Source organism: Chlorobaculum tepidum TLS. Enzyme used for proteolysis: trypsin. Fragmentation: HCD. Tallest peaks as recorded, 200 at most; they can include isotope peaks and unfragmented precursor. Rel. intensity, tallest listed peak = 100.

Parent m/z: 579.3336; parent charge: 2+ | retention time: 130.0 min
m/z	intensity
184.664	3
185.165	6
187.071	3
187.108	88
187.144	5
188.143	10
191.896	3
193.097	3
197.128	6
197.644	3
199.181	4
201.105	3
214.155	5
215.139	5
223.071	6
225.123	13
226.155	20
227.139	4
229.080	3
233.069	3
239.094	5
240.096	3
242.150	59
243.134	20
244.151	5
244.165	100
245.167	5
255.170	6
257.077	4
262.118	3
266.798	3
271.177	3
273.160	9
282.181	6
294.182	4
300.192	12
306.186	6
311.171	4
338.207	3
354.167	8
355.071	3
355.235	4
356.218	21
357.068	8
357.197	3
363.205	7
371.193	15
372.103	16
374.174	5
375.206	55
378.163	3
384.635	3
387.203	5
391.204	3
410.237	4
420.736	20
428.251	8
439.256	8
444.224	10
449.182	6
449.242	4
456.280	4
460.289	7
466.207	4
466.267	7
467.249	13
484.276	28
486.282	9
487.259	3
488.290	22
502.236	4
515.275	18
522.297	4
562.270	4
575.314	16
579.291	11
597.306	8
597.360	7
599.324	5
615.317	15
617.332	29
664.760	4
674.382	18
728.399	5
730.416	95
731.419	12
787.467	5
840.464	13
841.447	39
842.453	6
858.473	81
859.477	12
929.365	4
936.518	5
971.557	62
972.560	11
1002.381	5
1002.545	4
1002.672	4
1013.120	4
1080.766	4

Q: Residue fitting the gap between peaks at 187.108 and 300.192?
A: The step is 113.084; leucine or isoleucine (L/I) has residue mass 113.084 and matches it.

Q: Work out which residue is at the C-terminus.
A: K = lysine.

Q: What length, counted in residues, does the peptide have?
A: It has 10 residues.

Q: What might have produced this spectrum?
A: SVIQLEIMPK (0.99)

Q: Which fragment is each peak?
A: y(2) (244.165) | y(3) (375.206) | y(4) (488.290) | y(5) (617.332) | y(6) (730.416) | y(7) (858.473) | y(8) (971.557) | y(8)²⁺ (486.282) | b(2) (187.108) | b(3) (300.192) | b(4) (428.251) | y(2)-H2O (226.155) | y(2)-NH3 (227.139) | y(5)-H2O (599.324) | y(6)-NH3²⁺ (357.197) | y(7)-H2O (840.464) | y(7)-NH3 (841.447) | y(7)-H2O²⁺ (420.736) | b(3)-H2O (282.181) | b(4)-H2O (410.237) | IQ-CO internal (214.155) | LE-CO internal (215.139) | LE-H2O internal (225.123) | IQ internal (242.150) | LE internal (243.134) | LEI-H2O internal (338.207) | IQL internal (355.235) | LEI internal (356.218) | QLE internal (371.193) | EIM internal (374.174) | IQLE internal (484.276) | LEIM internal (487.259) | y(2) iso1 (245.167) | y(6) iso1 (731.419) | y(7)-NH3 iso1 (842.453) | y(7) iso1 (859.477) | y(8) iso1 (972.560)